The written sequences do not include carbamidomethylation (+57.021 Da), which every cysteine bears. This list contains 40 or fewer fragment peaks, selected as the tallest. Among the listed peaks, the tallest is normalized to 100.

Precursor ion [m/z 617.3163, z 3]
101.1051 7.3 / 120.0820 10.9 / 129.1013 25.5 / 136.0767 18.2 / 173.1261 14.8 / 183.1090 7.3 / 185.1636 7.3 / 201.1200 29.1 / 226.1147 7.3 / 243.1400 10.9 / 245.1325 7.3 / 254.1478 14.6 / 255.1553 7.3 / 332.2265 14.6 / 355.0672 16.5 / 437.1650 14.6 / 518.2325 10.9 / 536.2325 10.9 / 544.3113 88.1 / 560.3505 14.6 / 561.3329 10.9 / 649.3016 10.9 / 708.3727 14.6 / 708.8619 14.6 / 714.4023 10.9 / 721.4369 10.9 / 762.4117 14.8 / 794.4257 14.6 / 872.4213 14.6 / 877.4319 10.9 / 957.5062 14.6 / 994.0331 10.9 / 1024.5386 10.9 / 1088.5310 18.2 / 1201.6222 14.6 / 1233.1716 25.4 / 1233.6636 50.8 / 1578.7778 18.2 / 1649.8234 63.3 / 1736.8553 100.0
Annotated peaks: y3 at 332.2265, y5 at 544.3113, y7 at 714.4023, y9 at 957.5062, y10 at 1088.5310, y11 at 1201.6222, y13²⁺ at 708.3727, y14 at 1578.7778, y15 at 1649.8234, y16 at 1736.8553, b2 at 201.1200, b7 at 762.4117, y1-H2O at 129.1013, b3-H2O at 254.1478, a2 at 173.1261, internal-IM at 245.1325, internal-SAYD at 437.1650, imm Y at 136.0767
Top hit: ISAYDVIMENGIPDKGK
Probability correct: 0.99
PTMs: none
Calculated monoisotopic mass: 1848.9292 Da
Intensity explained: 63%
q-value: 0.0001
Residues whose order the peaks leave open: D5-V6, E9-N10, G11-I12, P13-D14, K15-K17

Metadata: The sample: organism: Schwanniomyces etchellsii; strain: CECT 11406; material: yeast cells. Enzyme: trypsin. Spectrometer: TripleTOF 6600+.